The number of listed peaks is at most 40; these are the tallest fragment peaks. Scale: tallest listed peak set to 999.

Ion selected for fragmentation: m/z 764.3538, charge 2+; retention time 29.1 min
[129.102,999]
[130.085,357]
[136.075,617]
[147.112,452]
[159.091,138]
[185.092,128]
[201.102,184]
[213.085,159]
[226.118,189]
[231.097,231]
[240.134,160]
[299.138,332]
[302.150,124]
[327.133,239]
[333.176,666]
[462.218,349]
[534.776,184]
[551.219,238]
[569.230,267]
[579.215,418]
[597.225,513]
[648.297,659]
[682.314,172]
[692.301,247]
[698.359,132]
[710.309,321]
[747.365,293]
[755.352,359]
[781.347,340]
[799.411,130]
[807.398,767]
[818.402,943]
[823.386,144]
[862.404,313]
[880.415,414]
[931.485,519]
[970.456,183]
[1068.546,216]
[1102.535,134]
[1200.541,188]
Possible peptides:
1. ETNDHIAVWEGEK 99%
Mods: none | Calculated monoisotopic mass: 1526.7001 Da | Precursor error: -4.6 ppm | Bond coverage: 9 of 12 | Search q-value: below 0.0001 | Taxon: Flavobacterium johnsoniae | Measured neutral mass: 1526.693 Da
Marked peaks: [(129.102, "y1-H2O"), (818.402, "y7"), (333.176, "y3"), (648.297, "y5"), (931.485, "y8"), (597.225, "b5"), (147.112, "y1"), (579.215, "b5-H2O"), (880.415, "b8"), (755.352, "precursor-H2O 2+"), (130.085, "y1-NH3"), (462.218, "y4"), (781.347, "b7"), (710.309, "b6"), (862.404, "b8-H2O"), (747.365, "y6"), (569.230, "a5"), (692.301, "b6-H2O"), (327.133, "b3-H2O"), (231.097, "b2"), (1068.546, "y9"), (534.776, "y9 2+"), (682.314, "a6"), (213.085, "b2-H2O"), (159.091, "imm W")]

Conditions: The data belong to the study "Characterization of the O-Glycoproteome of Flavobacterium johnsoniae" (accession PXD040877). The material is from Flavobacterium johnsoniae UW101. Sample details: strain: UW101; extract: SDS-PAGE gel bands, trypsin digest. Digestion was done with trypsin. Data were collected on Orbitrap Fusion Lumos.